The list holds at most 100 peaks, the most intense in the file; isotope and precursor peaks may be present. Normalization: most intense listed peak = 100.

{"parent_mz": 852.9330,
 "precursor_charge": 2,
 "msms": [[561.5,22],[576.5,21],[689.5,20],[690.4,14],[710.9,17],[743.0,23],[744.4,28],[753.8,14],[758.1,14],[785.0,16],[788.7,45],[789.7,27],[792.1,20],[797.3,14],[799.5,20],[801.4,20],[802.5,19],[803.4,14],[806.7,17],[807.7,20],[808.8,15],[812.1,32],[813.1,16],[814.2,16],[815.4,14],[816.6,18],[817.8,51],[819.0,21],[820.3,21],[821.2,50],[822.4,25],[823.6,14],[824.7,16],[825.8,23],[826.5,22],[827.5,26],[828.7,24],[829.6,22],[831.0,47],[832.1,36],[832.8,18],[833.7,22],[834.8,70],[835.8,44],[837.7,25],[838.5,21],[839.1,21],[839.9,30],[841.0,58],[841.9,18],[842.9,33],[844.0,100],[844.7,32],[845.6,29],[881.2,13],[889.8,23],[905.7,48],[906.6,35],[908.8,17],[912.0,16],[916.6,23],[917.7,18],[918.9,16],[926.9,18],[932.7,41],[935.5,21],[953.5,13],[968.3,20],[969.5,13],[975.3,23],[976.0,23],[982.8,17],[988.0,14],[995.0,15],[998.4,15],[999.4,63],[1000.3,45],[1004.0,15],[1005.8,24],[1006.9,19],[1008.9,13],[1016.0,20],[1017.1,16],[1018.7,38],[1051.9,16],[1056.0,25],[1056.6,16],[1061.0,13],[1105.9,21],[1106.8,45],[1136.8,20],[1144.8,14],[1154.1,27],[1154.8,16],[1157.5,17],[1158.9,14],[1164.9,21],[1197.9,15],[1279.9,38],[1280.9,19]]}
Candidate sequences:
- QALIDQM[+15.9949]SLQSLADR (confidence 98%)
PTMs: oxidation on M7
Chemical formula: C70H121N21O26S
Precursor error: +0.1 ppm
Intensity explained: 6%
Backbone bonds with an ion: 2 of 14
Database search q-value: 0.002
From protein: ARF-like GTPase (ARL8a-1, D8SX74)
Location: 140-154
Order not fixed by the main ion series: Q1-L9, S11-R15
Identified fragments: 844.0 precursor-H2O^2, 561.5 y(5), 689.5 y(6)

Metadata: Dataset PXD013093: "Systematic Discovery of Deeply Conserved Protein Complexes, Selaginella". Sample species: Selaginella moellendorffii. Conditions of this sample: run type: fraction series; material: green tissue; extract: native protein extract, size exclusion chromatography; fraction: SEC fraction 20. Cleaved with trypsin. Mass spectrometer: Orbitrap Fusion Lumos. Fragments were measured at unit resolution, so match them within 0.5 m/z.